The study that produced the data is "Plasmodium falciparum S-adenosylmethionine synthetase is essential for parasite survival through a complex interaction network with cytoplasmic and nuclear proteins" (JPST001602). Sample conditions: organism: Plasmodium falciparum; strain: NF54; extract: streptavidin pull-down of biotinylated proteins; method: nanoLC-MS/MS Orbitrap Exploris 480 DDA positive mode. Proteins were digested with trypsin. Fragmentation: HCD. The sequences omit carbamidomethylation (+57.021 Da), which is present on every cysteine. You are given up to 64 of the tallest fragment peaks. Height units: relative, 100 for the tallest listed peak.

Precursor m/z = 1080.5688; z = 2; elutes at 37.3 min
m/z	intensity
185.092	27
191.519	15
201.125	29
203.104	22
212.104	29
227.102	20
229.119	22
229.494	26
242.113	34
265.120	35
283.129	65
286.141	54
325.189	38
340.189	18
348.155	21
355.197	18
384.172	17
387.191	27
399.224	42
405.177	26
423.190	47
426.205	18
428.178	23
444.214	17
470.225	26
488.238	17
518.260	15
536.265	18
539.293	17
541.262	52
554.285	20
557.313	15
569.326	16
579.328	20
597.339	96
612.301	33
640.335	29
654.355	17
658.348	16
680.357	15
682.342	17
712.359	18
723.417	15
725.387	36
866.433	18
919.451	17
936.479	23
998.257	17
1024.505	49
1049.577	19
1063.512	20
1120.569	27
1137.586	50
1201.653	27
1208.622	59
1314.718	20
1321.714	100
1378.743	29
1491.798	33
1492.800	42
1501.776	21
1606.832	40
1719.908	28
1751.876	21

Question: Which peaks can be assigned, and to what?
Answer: 283.129 = y2, 384.172 = y3, 554.285 = y5, 597.339 = b6, 1024.505 = b10, 1137.586 = b11, 1208.622 = b12, 1321.714 = b13, 1378.743 = b14, 1491.798 = b15, 1606.832 = b16, 1719.908 = b17, 265.120 = y2-H2O, 423.190 = y4-H2O, 536.265 = y5-H2O, 579.328 = b6-H2O, 1120.569 = b11-NH3, 286.141 = internal GID, 325.189 = internal PNL, 399.224 = internal IGID, 428.178 = internal PESN, 541.262 = internal PESNI, 612.301 = internal PESNIA, 1492.800 = b15 iso1

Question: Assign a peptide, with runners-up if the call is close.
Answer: GSKPNLPESNIAIGIDLGTTY (very high, 99%)

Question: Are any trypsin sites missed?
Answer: Zero.